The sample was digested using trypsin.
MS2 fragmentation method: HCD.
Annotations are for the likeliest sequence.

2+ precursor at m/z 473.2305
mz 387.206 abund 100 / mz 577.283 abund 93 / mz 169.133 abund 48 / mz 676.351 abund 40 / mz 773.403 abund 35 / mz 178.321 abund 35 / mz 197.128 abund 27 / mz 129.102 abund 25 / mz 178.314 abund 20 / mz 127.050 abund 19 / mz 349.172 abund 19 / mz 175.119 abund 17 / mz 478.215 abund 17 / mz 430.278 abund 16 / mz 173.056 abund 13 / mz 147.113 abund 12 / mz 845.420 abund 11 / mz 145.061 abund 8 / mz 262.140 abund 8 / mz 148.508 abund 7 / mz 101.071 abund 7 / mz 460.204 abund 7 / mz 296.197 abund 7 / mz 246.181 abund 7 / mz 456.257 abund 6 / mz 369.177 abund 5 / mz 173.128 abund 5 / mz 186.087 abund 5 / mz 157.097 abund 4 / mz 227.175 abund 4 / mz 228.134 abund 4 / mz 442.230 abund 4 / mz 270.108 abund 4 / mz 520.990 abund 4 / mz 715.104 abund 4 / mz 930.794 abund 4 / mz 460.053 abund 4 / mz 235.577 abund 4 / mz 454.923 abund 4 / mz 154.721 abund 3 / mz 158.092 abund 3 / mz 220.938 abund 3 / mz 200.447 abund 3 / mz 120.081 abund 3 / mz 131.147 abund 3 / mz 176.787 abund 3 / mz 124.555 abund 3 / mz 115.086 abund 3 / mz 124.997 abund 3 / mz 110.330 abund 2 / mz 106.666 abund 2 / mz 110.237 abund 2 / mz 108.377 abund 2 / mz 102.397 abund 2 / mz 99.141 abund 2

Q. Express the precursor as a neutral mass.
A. 944.446 Da, where the mass equals 2 times (m/z − 1.00728).

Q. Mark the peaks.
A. {"387.21": "y7^2", "577.28": "y5", "169.13": "int. PV-CO", "676.35": "y6", "773.40": "y7", "197.13": "int. PV", "129.10": "y1-H2O", "349.17": "y3", "478.22": "y4", "173.06": "b2", "147.11": "y1", "145.06": "a2", "262.14": "y2", "460.20": "y4-H2O", "296.20": "int. PVV", "369.18": "b4", "270.11": "b3"}

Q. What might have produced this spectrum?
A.
1. GDPVVESDK (0.99)

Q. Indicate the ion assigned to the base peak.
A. m/z 387.206 is assigned as y7^2, that is, the last 7 residues (PVVESDK), charge 2+.

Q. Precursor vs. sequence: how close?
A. Against the calculated m/z of 473.2298, the error is +1.4 ppm.